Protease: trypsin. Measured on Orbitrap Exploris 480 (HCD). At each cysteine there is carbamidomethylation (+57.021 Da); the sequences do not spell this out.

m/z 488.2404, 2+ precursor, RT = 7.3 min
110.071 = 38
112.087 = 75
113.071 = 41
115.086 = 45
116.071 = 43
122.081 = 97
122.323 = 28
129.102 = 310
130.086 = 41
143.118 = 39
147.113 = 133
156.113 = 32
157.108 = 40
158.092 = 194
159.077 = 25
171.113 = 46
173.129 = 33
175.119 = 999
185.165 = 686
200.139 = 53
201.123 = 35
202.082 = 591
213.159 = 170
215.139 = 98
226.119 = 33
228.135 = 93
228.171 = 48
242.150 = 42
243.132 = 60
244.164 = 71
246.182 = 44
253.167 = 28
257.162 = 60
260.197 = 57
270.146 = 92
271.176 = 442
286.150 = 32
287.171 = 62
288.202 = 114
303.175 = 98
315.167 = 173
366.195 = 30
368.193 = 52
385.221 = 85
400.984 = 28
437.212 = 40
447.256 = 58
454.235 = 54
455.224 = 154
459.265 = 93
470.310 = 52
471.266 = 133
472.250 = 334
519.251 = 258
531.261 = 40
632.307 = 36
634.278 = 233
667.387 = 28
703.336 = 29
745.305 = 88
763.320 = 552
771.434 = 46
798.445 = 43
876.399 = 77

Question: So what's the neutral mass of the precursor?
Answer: Evaluating 2 × (m/z − 1.00728) gives 974.466 Da.

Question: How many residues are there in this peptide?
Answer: 9 residues in total.

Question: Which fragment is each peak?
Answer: y1 = 175.119; a2 = 185.165; y7 = 763.320; y5 = 519.251; y6 = 634.278; y1-NH3 = 158.092; b2 = 213.159; int IE-CO = 215.139; y3 = 303.175; y7-H2O = 745.305; y8 = 876.399; imm(R-NH3) = 112.087; int IE = 243.132; y1-H2O = 157.108; y3-NH3 = 286.150

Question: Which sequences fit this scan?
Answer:
1. VIEN[+0.9840]SEGAR (0.99)

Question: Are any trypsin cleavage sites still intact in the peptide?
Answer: Missed sites: 0.

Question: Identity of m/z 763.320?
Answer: m/z 763.320 is y7: the last 7 residues (ENSEGAR), charge 1+.

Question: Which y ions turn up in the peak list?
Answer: y1, y3, y5, y6, y7 and y8.